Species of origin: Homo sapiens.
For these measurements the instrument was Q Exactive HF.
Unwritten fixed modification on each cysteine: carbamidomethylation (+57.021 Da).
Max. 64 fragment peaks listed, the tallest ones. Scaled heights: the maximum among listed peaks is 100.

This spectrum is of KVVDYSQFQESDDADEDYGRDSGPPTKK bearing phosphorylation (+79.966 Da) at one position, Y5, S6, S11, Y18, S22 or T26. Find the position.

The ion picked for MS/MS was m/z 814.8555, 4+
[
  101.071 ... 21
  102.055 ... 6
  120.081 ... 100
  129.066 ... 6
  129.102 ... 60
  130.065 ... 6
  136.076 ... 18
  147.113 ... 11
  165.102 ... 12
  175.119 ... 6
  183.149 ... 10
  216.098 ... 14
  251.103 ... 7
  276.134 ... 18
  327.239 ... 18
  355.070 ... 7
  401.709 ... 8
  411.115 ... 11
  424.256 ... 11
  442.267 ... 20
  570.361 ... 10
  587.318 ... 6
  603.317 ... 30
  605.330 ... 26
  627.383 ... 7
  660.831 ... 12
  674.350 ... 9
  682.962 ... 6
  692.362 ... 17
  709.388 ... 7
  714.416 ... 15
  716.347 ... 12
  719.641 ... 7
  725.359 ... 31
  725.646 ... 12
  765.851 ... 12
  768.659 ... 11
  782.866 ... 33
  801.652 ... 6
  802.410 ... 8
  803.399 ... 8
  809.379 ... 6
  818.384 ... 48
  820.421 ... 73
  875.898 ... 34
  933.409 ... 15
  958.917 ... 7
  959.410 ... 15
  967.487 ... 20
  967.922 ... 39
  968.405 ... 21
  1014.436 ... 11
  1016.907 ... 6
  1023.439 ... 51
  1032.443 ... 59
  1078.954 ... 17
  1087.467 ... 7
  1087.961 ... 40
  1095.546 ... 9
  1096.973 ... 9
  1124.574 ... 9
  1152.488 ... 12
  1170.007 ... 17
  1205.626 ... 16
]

The ion evidence from b6 at 692.362, b7 at 820.421 and b8 at 967.487 matches a modified S11 and not a modification on S6. The evidence from b5 at 605.330, b7 at 820.421 and b8 at 967.487 fits S11 and not Y5. For y14(2+) at 782.866, y15(2+) at 818.384 and y16(2+) at 875.898, S11 gives a match and placement on Y18 gives none. Assigned site S11: KVVDYSQFQES[+79.9663]DDADEDYGRDSGPPTKK.

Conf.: high, 99%
Fragment assignments:
- y1, 147.113
- y5, 570.361
- y6, 627.383
- y7, 714.416
- y11, 1205.626
- y11(2+), 603.317
- y12(2+), 660.831
- y13(2+), 725.359
- y14(2+), 782.866
- y15(2+), 818.384
- y16(2+), 875.898
- y17(2+), 933.409
- y18(2+), 1016.907
- b3, 327.239
- b4, 442.267
- b5, 605.330
- b6, 692.362
- b7, 820.421
- b8, 967.487
- b9, 1095.546
- y1-18, 129.102
- y13-18(2+), 716.347
- y15-18(2+), 809.379
- y18-98(2+), 967.922
- y19-98(2+), 1032.443
- y21-98(2+), 1170.007
- b4-18, 424.256
- b5-18, 587.318
- b6-18, 674.350
- b7-18, 802.410
- b7-17, 803.399
- b7-18(2+), 401.709
- SQ internal, 216.098
- YS internal, 251.103
- QF internal, 276.134
- Q immonium, 101.071
- E immonium, 102.055
- F immonium, 120.081
- Y immonium, 136.076